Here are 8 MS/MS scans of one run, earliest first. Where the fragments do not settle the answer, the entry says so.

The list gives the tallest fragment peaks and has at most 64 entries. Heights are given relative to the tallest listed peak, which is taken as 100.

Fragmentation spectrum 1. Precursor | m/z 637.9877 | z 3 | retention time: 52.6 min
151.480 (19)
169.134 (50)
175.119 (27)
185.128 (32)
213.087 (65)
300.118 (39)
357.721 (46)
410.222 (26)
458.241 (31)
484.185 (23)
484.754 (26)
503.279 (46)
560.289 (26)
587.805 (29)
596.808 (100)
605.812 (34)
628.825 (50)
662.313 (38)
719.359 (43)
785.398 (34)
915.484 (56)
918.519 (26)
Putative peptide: IAC(cam)KSPQPDPVDTPASTK, probability 90%
Share of listed intensity explained: 31%; Protein: Proliferation marker protein Ki-67 (MKI67, P46013); Position in protein: 2340-2357; Order not shown by the fragments: I1-A2, C3-S5, P6-Q7, P8-D9, P10-V11, D12-T13, P14-K18
Fragment assignments: b2+ = 185.128, y9++ = 458.241, y5+ = 503.279, b5+ = 560.289, y7+ = 719.359, b7+ = 785.398, y9+ = 915.484

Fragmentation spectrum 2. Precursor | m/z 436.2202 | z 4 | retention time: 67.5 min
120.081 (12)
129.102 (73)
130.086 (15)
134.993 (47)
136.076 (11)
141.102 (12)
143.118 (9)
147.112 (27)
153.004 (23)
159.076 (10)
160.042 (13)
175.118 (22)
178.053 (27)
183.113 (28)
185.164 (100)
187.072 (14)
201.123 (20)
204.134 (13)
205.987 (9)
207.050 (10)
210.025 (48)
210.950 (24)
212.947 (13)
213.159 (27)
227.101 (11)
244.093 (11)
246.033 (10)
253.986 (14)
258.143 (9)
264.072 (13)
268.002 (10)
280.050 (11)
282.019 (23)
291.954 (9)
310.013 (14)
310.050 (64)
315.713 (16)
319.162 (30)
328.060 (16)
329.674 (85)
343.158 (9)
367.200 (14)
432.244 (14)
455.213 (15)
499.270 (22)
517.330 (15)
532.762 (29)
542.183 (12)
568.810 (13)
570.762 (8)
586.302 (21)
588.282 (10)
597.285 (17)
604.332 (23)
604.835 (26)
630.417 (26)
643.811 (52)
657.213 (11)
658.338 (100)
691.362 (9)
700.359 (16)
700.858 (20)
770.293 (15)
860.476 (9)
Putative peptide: GGEVLDSSHDDIKLEK, probability 99%
Share of listed intensity explained: 23%; Protein: ATP-dependent clpX-like chaperone, mitochondrial (CLPX, O76031); Position in protein: 271-286; Order not shown by the fragments: G1-E3, K13-E15
Fragment assignments: y1-H2O+ = 129.102, y1-NH3+ = 130.086, y1+ = 147.112, b3+ = 244.093, y2-H2O+ = 258.143, y5++ = 315.713, b4+ = 343.158, y8++ = 499.270, y4+ = 517.330, y10++ = 586.302, y5+ = 630.417, y11++ = 643.811, y12++ = 700.359, y12++ isotope = 700.858, y7+ = 860.476

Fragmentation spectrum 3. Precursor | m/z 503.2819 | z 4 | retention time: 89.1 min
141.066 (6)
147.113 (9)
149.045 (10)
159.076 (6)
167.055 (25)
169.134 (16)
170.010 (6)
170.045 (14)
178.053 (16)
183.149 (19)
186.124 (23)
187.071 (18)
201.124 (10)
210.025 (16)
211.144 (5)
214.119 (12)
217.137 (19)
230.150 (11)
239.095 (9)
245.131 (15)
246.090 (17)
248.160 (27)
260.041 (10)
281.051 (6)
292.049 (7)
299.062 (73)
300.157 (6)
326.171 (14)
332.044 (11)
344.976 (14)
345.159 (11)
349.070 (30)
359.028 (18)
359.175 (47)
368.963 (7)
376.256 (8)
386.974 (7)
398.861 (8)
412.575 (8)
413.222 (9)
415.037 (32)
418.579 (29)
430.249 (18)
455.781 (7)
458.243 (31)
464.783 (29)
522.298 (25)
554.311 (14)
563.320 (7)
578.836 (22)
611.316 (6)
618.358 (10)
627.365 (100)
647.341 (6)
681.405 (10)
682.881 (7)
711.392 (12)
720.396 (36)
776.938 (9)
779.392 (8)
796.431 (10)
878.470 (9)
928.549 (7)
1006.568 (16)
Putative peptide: IMNVIGEPIDERGPIKTK, probability 99%
Share of listed intensity explained: 58%; Order not shown by the fragments: I1-M2, G6-E7, E11-I15
Fragment assignments: y1+ = 147.113, int. GE-CO = 159.076, int. PI-CO = 183.149, int. NV-CO = 186.124, int. GE = 187.071, int. PI = 211.144, int. NV = 214.119, a2+ = 217.137, y2-H2O+ = 230.150, b2+ = 245.131, int. MN = 246.090, y2+ = 248.160, int. IGE = 300.157, int. PID = 326.171, int. MNV = 345.159, b3+ = 359.175, y3+ = 376.256, y11+++ = 418.579, a4+ = 430.249, y8-H2O++ = 455.781, b4+ = 458.243, y8++ = 464.783, y9++ = 522.298, y10++ = 578.836, b6-NH3+ = 611.316, y11-H2O++ = 618.358, y11++ = 627.365, y12-H2O++ = 682.881, y13-H2O++ = 711.392, y13++ = 720.396, y14++ = 776.938, y8+ = 928.549

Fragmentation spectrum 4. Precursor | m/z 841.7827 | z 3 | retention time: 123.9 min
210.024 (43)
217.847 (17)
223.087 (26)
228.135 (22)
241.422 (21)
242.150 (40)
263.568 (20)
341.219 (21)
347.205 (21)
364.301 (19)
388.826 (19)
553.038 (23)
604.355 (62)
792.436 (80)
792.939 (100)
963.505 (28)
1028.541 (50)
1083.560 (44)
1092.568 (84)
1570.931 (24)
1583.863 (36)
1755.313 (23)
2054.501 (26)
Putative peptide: AGIVQEDVQPPGLKVWSDPFGRK, probability 60%
Fragment assignments: b3+ = 242.150, b4+ = 341.219, y5+ = 604.355, y14++ = 792.436, y14++ isotope = 792.939, y17++ = 963.505, y19-NH3++ = 1083.560, y14+ = 1583.863

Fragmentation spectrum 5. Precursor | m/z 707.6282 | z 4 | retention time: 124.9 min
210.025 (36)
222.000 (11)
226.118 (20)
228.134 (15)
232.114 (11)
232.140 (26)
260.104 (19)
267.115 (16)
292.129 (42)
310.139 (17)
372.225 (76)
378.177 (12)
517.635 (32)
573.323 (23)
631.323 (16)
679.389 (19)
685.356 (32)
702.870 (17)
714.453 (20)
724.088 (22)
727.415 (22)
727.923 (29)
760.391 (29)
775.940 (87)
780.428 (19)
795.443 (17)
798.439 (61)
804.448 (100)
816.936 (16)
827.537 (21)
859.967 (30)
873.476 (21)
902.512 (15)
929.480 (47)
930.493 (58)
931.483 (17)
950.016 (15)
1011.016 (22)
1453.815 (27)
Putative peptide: GSKSPDLLMYQGPPDTAEIIKTLPQK, probability 90%
Share of listed intensity explained: 63%; Protein: Alpha-ketoglutarate dehydrogenase component 4 (KGD4, P82909); Position in protein: 58-83; Order not shown by the fragments: G1-L7, Y10-Q11, P14-I19, K21-L23, P24-K26
Fragment assignments: int. PQ = 226.118, int. YQ = 292.129, int. PPD = 310.139, y3+ = 372.225, y14+++ = 517.635, b7+ = 685.356, y6+ = 714.453, y13++ = 727.415, y13++ isotope = 727.923, y14++ = 775.940, b8-H2O+ = 780.428, y15-H2O++ = 795.443, b8+ = 798.439, y15++ = 804.448, y7+ = 827.537, y16-NH3++ = 859.967, b9+ = 929.480, y17++ = 950.016, y13+ = 1453.815

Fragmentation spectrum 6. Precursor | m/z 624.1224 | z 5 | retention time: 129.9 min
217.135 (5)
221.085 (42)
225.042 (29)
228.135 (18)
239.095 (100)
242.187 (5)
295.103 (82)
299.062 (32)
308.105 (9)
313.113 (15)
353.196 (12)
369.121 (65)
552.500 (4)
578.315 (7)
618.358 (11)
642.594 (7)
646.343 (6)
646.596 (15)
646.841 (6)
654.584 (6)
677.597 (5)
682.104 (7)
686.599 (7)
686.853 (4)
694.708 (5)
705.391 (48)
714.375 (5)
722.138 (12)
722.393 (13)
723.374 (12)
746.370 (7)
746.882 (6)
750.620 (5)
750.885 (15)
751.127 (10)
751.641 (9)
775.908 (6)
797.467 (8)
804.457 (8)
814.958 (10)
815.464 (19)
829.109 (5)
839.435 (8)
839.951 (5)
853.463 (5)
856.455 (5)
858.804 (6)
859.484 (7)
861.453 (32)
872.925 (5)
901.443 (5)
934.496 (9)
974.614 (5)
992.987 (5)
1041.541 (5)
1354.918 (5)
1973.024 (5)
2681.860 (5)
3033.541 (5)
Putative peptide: VQFC(cam)PFEKNVESTRTFLQTVSSEKVR, probability 90%
Share of listed intensity explained: 17%; Order not shown by the fragments: V1-Q2, F3-C4, F6-V10, E11-T19, S22-R26
Fragment assignments: b2+ = 228.135, y6++ = 353.196, y5+ = 618.358, y6+ = 705.391, y7+ = 804.457, y21+++ = 829.109, y22+++ = 861.453, y16++ = 934.496

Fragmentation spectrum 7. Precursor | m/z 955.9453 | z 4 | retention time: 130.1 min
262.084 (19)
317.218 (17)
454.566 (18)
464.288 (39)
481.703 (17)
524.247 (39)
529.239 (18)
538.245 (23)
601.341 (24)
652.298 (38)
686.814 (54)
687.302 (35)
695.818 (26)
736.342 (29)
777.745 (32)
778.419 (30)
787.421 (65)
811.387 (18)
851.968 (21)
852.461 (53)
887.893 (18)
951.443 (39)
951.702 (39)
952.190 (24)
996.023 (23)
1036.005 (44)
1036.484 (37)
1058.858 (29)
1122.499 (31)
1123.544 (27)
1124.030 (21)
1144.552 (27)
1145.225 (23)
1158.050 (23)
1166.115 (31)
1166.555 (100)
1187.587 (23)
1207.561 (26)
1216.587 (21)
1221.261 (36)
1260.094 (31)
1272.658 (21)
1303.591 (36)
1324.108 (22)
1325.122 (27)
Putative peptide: C(cam)TQEEARSLVESVSSSPNKESNEEEQVWHFLGK, probability 90%
Share of listed intensity explained: 59%; Protein: Inorganic pyrophosphatase 2, mitochondrial (PPA2, Q9H2U2); Position in protein: 302-334; Order not shown by the fragments: C1-T2, E4-S8, P17-E23, E24-V27, L31-K33
Fragment assignments: b2+ = 262.084, y3+ = 317.218, y4+ = 464.288, b8++ = 481.703, b9-H2O++ = 529.239, b9++ = 538.245, y5+ = 601.341, b11++ = 652.298, b12-H2O++ = 686.814, b12-NH3++ = 687.302, b12++ = 695.818, b13-H2O++ = 736.342, y6+ = 787.421, parent-H2O++++ = 951.443, parent-NH3++++ = 951.702, y17++ = 1036.005, b19-H2O++ = 1036.484, y30+++ = 1144.552, y20-NH3++ = 1158.050, y20++ = 1166.555, y21-NH3++ = 1207.561, y10+ = 1272.658, b11+ = 1303.591, y23++ = 1324.108

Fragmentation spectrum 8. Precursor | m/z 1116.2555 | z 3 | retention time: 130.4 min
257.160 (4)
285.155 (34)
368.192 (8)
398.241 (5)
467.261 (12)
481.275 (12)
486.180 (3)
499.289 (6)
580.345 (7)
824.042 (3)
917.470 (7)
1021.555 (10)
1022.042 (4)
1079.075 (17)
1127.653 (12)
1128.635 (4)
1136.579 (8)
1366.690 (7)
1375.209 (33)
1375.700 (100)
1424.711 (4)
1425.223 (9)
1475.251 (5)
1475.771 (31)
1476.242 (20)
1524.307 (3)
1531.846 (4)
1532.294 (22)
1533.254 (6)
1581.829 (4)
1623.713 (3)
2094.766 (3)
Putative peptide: NAVITVPAYFNDSQRQATKDAGQISGLNVLR, probability 60%
Fragment assignments: a3+ = 257.160, b3+ = 285.155, b4+ = 398.241, b5-H2O+ = 481.275, b5+ = 499.289, b6-H2O+ = 580.345, y19++ = 1021.555, y20++ = 1079.075, y11+ = 1127.653, y25-NH3++ = 1366.690, y25++ = 1375.209, y25++ isotope = 1375.700, y26++ = 1424.711, y26++ isotope = 1425.223, y27++ = 1475.251

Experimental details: The study's record names Homo sapiens and Mus musculus. Cleaved with trypsin. Measured on Q Exactive.